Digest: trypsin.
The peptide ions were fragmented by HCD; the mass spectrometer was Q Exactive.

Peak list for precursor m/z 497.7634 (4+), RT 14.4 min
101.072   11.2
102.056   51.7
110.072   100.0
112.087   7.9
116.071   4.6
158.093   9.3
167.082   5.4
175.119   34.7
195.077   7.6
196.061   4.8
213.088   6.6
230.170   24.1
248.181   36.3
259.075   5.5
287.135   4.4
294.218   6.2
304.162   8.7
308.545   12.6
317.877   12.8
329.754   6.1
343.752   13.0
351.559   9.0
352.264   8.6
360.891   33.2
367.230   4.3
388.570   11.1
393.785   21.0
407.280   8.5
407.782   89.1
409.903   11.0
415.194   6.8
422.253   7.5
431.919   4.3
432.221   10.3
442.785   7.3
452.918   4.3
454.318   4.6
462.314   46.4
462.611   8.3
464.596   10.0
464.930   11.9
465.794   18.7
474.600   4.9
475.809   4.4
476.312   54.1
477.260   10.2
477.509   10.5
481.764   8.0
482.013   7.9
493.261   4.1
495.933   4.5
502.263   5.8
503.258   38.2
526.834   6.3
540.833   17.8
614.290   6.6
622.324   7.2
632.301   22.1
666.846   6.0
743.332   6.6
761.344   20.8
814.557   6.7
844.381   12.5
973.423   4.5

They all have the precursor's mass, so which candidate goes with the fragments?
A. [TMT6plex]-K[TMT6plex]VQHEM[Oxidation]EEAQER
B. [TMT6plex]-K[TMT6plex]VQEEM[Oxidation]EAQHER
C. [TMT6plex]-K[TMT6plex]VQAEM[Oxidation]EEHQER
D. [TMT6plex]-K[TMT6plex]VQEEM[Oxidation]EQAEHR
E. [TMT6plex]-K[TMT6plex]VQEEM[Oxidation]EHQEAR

A, i.e. [TMT6plex]-K[TMT6plex]VQHEM[Oxidation]EEAQER.

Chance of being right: 0.99
Identified fragments: 101.072 [imm. Q] | 102.056 [imm. E] | 110.072 [imm. H] | 112.087 [imm. R-NH3] | 158.093 [y1-NH3] | 175.119 [y1] | 230.170 [cleaved tag] | 287.135 [y2-NH3] | 294.218 [b1++] | 304.162 [y2] | 317.877 [b4+++] | 343.752 [b2++] | 360.891 [b5+++] | 407.782 [b3++] | 409.903 [b6+++] | 415.194 [y3-NH3] | 432.221 [y3] | 452.918 [b7+++] | 476.312 [b4++] | 481.764 [parent-CH4SO++++] | 482.013 [parent-CH4SO++++ isotope] | 493.261 [parent-H2O++++] | 495.933 [b8+++] | 503.258 [y4] | 540.833 [b5++] | 614.290 [y5-H2O] | 632.301 [y5] | 743.332 [y6-H2O] | 761.344 [y6] | 814.557 [b3] | 844.381 [y7-CH4SO] | 973.423 [y8-CH4SO]